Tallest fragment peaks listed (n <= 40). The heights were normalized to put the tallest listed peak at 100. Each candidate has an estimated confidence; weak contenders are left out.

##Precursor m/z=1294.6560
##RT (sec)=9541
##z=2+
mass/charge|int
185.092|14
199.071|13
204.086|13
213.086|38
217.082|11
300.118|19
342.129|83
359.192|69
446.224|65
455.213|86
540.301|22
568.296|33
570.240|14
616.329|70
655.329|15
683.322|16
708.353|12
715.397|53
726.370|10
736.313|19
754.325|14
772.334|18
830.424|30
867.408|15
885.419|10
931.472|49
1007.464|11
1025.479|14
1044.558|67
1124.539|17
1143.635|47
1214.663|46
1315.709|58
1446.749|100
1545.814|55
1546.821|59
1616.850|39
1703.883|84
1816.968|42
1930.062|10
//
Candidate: DTTPDELLSAVMTAVLTDVGLSPDK
Assignment confidence: very strong, 99%
Modified residues: none
Monoisotopic mass: 2587.2939 Da
Matched intensity: 89%
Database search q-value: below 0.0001
Precursor neutral mass: 2587.297 Da
Order not fixed by the main ion series: D1-T2, T3-E6, A14-V15, G20-L21, P23-K25
Assigned peaks: 185.092 internal-SP, 199.071 b2-H2O, 213.086 internal-PD, 217.082 b2, 300.118 b3-H2O, 342.129 internal-PDE, 359.192 y3, 446.224 y4, 455.213 internal-PDEL, 568.296 internal-PDELL, 616.329 y6, 655.329 internal-PDELLS, 715.397 y7, 754.325 b7-H2O, 772.334 b7, 830.424 y8, 867.408 b8-H2O, 885.419 b8, 931.472 y9, 1025.479 b10-H2O, 1044.558 y10, 1124.539 b11-H2O, 1214.663 y12, 1315.709 y13, 1446.749 y14, 1545.814 y15, 1546.821 y15 isotope, 1616.850 y16, 1703.883 y17, 1816.968 y18, 1930.062 y19

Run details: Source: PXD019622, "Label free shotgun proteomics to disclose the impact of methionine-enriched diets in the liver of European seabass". The sample comes from Dicentrarchus labrax. Sample conditions: material: liver; time: 85 days of feeding. The proteins had been digested by trypsin. Run on Q Exactive.